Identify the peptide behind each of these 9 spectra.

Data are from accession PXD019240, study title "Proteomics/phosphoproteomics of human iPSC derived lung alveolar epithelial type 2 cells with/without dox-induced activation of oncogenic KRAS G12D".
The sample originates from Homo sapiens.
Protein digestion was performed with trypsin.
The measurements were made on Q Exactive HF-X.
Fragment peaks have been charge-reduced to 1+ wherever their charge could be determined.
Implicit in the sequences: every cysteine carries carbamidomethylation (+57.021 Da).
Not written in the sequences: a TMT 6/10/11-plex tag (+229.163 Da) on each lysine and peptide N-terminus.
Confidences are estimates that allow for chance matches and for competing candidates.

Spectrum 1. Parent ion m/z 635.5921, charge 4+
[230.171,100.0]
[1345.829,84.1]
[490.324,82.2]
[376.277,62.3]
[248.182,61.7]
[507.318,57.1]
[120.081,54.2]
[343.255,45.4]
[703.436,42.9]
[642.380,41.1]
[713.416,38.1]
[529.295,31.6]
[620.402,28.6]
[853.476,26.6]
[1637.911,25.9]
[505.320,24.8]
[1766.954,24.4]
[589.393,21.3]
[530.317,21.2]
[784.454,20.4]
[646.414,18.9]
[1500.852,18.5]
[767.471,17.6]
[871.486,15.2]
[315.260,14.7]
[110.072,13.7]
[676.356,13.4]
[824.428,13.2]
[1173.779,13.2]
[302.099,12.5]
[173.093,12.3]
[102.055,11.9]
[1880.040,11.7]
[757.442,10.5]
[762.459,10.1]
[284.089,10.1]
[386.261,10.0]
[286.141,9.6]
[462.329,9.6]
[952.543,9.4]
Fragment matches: [(376.277, "y1"), (507.318, "y2"), (620.402, "y3"), (767.471, "y4"), (529.295, "b3"), (642.380, "b4"), (713.416, "b5"), (784.454, "b6"), (871.486, "b7"), (853.476, "b7-18"), (952.543, "b8-18"), (102.055, "imm(E)"), (120.081, "imm(F)"), (230.171, "cleaved tag")]
Sequence: NGQLAASVETAGDSELFLMK - fairly high, 90%
Explained intensity: 45%
Source protein: Fascin (FSCN1, Q16658)
Position in protein: 360-379

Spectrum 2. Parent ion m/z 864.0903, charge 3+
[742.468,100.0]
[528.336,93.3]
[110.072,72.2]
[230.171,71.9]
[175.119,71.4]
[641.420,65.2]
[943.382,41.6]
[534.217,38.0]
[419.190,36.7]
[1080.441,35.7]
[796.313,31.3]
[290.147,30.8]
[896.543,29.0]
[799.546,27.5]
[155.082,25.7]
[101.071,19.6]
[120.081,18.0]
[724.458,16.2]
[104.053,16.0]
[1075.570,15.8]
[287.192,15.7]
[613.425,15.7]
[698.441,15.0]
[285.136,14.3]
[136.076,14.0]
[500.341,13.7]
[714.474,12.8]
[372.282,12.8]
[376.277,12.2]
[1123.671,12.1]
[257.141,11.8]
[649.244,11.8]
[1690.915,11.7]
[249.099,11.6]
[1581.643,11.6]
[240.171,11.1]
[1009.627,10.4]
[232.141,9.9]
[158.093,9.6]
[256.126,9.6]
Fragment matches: [(175.119, "y1"), (290.147, "y2"), (419.190, "y3"), (534.217, "y4"), (649.244, "y5"), (796.313, "y6"), (943.382, "y7"), (1080.441, "y8"), (1581.643, "y13"), (287.192, "b1"), (528.336, "b3"), (641.420, "b4"), (742.468, "b5"), (896.543, "b7"), (1009.627, "b8"), (1123.671, "b10"), (158.093, "y1-17"), (724.458, "b5-18"), (372.282, "a2"), (500.341, "a3"), (613.425, "a4"), (714.474, "a5"), (155.082, "PG internal"), (257.141, "HF-28 internal"), (285.136, "HF internal"), (101.071, "imm(Q)"), (104.053, "imm(M)"), (110.072, "imm(H)"), (120.081, "imm(F)"), (230.171, "cleaved tag")]
Sequence: GLQLTPGIGGMQQHFFDDEDR - high, 99%
Explained intensity: 87%
Source protein: Nucleoprotein TPR (TPR, P12270)
Position in protein: 2112-2132

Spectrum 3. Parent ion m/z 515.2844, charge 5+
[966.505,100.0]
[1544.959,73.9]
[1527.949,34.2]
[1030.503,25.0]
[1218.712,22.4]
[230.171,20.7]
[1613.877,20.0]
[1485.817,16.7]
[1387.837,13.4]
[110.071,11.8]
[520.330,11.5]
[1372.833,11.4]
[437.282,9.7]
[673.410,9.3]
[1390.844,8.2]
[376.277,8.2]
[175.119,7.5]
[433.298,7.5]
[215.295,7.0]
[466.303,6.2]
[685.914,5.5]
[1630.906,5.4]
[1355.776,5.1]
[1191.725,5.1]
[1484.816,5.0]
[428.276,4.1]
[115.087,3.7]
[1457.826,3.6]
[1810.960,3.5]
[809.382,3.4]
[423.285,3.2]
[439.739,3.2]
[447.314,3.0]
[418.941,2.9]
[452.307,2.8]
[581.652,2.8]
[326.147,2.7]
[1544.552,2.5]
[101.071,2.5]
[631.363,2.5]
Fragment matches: [(376.277, "y1"), (433.298, "y2"), (520.330, "y3"), (1218.712, "b7"), (1355.776, "b8"), (1484.816, "b9"), (631.363, "y4-17"), (101.071, "imm(Q)"), (110.071, "imm(H)"), (230.171, "cleaved tag")]
Sequence: IKSESTNHEQQSPQSGK - fairly high, 90%
Explained intensity: 20%
Source protein: Ubiquitin carboxyl-terminal hydrolase 8 (USP8, P40818)
Position in protein: 423-439

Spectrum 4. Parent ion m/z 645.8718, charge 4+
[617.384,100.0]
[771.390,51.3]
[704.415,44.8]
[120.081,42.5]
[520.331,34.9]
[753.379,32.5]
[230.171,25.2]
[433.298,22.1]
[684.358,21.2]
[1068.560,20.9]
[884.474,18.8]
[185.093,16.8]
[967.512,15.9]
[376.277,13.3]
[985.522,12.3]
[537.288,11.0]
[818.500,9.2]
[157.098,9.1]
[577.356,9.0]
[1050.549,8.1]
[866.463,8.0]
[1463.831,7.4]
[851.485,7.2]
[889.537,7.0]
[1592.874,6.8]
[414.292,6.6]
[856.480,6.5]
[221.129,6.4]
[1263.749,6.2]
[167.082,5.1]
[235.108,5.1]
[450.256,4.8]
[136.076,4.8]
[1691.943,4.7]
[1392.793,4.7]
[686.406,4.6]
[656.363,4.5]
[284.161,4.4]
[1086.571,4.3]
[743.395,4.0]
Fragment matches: [(376.277, "y1"), (1263.749, "y6"), (1392.793, "y7"), (1463.831, "y8"), (1592.874, "y9"), (1691.943, "y10"), (414.292, "b2"), (577.356, "b3"), (818.500, "b5"), (889.537, "b6"), (136.076, "imm(Y)"), (230.171, "cleaved tag")]
Sequence: IAYQLAVEAESEQKWK - fairly high, 90%
Explained intensity: 17%
Source protein: Coatomer subunit beta' (COPB2, P35606)
Position in protein: 656-671

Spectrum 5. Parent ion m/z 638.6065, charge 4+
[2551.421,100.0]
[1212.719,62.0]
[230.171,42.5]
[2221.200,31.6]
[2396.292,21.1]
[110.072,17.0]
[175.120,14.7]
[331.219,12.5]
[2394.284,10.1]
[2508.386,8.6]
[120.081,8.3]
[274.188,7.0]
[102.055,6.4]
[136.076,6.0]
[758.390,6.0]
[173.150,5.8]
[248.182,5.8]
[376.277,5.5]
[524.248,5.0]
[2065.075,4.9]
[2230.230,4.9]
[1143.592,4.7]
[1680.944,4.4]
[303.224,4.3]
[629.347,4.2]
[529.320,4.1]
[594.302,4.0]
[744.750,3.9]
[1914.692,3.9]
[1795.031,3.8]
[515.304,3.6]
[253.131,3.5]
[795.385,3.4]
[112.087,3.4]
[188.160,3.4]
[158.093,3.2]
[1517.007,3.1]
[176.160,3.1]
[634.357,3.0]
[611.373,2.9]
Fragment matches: [(175.120, "y1"), (594.302, "y5"), (1680.944, "y12"), (2221.200, "y17"), (331.219, "b1"), (515.304, "b3"), (629.347, "b4"), (758.390, "b5"), (2230.230, "b16"), (158.093, "y1-17"), (1143.592, "y10-17"), (303.224, "a1"), (634.357, "prec-17^4"), (2551.421, "prec"), (102.055, "imm(E)"), (112.087, "imm(R-17)"), (120.081, "imm(F)"), (136.076, "imm(Y)"), (230.171, "cleaved tag")]
Sequence: TPSNELYKPLRAEGTNFR - fairly high, 90%
Explained intensity: 59%
Source protein: Programmed cell death 6-interacting protein (PDCD6IP, Q8WUM4)
Position in protein: 479-496

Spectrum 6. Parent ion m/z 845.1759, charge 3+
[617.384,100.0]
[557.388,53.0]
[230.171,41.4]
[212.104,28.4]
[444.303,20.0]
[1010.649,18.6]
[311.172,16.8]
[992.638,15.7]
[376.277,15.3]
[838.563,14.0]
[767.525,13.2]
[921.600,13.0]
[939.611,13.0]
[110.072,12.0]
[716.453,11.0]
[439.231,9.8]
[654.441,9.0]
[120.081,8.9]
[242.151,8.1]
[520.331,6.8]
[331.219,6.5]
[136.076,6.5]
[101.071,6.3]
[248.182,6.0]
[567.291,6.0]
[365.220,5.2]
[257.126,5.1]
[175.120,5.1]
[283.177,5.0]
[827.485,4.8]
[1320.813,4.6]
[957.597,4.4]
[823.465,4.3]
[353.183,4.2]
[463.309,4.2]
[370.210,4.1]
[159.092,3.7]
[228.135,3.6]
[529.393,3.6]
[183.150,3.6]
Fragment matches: [(376.277, "y1"), (463.309, "y2"), (520.331, "y3"), (617.384, "y4"), (716.453, "y5"), (957.597, "y7"), (331.219, "b1"), (444.303, "b2"), (557.388, "b3"), (654.441, "b4"), (767.525, "b5"), (838.563, "b6"), (939.611, "b7"), (1010.649, "b8"), (1320.813, "b11"), (827.485, "y6-17"), (921.600, "b7-18"), (992.638, "b8-18"), (529.393, "a3"), (212.104, "PN internal"), (228.135, "VQ internal"), (242.151, "QI internal"), (257.126, "QQ internal"), (311.172, "PNV internal"), (370.210, "QQI internal"), (439.231, "PNVQ internal"), (567.291, "PNVQQ internal"), (101.071, "imm(Q)"), (230.171, "cleaved tag")]
Sequence: TIIPLATAPNVQQIQVPGSK - high, 99%
Explained intensity: 88%
Source protein: Protein lin-54 homolog (LIN54, Q6MZP7)
Position in protein: 338-357

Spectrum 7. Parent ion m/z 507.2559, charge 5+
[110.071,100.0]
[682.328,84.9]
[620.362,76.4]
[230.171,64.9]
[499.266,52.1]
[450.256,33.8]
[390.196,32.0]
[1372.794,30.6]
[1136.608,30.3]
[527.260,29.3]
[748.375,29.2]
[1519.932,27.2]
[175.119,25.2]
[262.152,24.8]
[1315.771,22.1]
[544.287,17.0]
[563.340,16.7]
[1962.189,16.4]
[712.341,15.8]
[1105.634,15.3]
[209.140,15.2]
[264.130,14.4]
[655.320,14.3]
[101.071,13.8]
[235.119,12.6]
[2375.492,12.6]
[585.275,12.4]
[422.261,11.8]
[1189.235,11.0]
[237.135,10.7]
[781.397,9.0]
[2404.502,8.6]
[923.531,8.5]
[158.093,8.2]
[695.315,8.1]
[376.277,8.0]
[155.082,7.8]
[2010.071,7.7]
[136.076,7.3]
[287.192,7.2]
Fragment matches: [(175.119, "y1"), (262.152, "y2"), (585.275, "y5"), (682.328, "y6"), (781.397, "y7"), (287.192, "b1"), (450.256, "b2"), (563.340, "b3"), (620.362, "b4"), (1136.608, "b9"), (158.093, "y1-17"), (422.261, "a2"), (155.082, "GP internal"), (209.140, "HV-28 internal"), (235.119, "PH internal"), (237.135, "HV internal"), (101.071, "imm(Q)"), (110.071, "imm(H)"), (136.076, "imm(Y)"), (230.171, "cleaved tag")]
Sequence: GYLGPPHQGPPM[+15.9949]HHVPGHESR - high, 99%
Explained intensity: 60%
Source protein: Cleavage stimulation factor subunit 2 (CSTF2, P33240)
Position in protein: 345-365

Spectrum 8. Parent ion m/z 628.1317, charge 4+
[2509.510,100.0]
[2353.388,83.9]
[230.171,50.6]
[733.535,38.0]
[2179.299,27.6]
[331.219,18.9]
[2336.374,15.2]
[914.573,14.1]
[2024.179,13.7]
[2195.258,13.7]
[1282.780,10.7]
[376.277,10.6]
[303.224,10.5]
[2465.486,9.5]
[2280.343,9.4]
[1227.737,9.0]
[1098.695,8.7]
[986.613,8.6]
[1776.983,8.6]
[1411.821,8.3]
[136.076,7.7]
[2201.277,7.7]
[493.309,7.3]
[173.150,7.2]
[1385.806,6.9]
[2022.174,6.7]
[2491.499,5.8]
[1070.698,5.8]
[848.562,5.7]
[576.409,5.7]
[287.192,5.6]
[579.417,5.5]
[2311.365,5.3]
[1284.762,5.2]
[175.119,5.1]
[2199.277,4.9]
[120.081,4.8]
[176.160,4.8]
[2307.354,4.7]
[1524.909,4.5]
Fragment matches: [(376.277, "y1"), (733.535, "y2"), (848.562, "y3"), (1282.780, "y7"), (1411.821, "y8"), (1524.909, "y9"), (2179.299, "y13"), (331.219, "b1"), (914.573, "b4"), (493.309, "b5^2"), (1098.695, "b6"), (1227.737, "b7"), (1284.762, "b8"), (1385.806, "b9"), (1776.983, "b12"), (303.224, "a1"), (1070.698, "a6"), (2509.510, "prec"), (136.076, "imm(Y)"), (230.171, "cleaved tag")]
Sequence: TPKEAIEGTYIDKK - high, 99%
Explained intensity: 61%
Source protein: Small ribosomal subunit protein uS17 (RPS11, P62280)
Position in protein: 46-59

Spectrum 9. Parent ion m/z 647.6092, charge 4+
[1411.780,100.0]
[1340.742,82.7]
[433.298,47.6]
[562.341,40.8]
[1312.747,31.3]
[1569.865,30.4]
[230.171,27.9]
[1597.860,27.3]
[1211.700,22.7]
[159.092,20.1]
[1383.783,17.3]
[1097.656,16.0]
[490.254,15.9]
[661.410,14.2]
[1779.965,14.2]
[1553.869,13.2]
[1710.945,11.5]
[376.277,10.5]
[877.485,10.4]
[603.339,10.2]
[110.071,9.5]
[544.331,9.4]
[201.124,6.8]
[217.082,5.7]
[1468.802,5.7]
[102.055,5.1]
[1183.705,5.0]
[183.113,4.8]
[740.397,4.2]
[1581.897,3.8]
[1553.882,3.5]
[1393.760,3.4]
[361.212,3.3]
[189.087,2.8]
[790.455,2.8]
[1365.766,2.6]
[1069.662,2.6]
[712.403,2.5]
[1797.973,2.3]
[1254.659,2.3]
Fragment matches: [(376.277, "y1"), (433.298, "y2"), (562.341, "y3"), (661.410, "y4"), (790.455, "y5"), (877.485, "y6"), (361.212, "b1"), (490.254, "b2"), (603.339, "b3"), (740.397, "b4"), (1097.656, "b5"), (1211.700, "b6"), (1340.742, "b7"), (1411.780, "b8"), (1597.860, "b9"), (1710.945, "b10"), (1797.973, "b11"), (544.331, "y3-18"), (1393.760, "b8-18"), (1779.965, "b11-18"), (712.403, "a4"), (1069.662, "a5"), (1183.705, "a6"), (1312.747, "a7"), (1383.783, "a8"), (1569.865, "a9"), (183.113, "LS-18 internal"), (189.087, "SE-28 internal"), (201.124, "LS internal"), (217.082, "SE internal"), (102.055, "imm(E)"), (110.071, "imm(H)"), (159.092, "imm(W)"), (230.171, "cleaved tag")]
Sequence: MEIHKNEAWLSEVEGK - high, 99%
Explained intensity: 95%
Source protein: Formin-binding protein 1-like (FNBP1L, Q5T0N5)
Position in protein: 463-478